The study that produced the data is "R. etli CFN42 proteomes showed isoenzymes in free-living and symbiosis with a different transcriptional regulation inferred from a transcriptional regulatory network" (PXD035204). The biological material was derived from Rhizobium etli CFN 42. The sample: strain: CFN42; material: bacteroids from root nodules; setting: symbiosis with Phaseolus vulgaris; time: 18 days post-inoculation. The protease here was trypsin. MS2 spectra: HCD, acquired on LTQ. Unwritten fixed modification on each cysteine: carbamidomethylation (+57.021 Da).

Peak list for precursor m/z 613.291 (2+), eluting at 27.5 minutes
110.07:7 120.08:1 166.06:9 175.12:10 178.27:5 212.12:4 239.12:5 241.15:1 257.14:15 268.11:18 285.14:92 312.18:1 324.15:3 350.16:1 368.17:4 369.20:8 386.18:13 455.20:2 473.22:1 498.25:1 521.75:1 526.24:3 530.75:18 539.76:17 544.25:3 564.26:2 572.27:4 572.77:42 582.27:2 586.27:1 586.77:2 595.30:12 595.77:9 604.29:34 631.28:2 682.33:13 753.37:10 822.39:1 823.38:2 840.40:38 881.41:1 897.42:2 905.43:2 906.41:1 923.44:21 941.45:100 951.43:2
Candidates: {"FHTSASPEGHR": 0.99}
Molecular formula: C52H76N18O17
Calculated mass: 1224.5636 Da
Bond coverage: 10 of 10
From protein: Chaperone protein HtpG (htpG, Q2JZH2)
Protein positions: 402-412
Organism: Rhizobium etli
Annotation: [(110.07, "imm(H)"), (120.08, "imm(F)"), (175.12, "y1"), (239.12, "HT internal"), (257.14, "a2"), (285.14, "b2"), (312.18, "y2"), (368.17, "b3-18"), (369.20, "y3"), (386.18, "b3"), (455.20, "b4-18"), (473.22, "b4"), (498.25, "y4"), (530.75, "y10-18^2"), (539.76, "y10^2"), (544.25, "b5"), (595.30, "y5"), (604.29, "precursor-18^2"), (631.28, "b6"), (682.33, "y6"), (753.37, "y7"), (822.39, "y8-18"), (823.38, "y8-17"), (840.40, "y8"), (923.44, "y9-18"), (941.45, "y9")]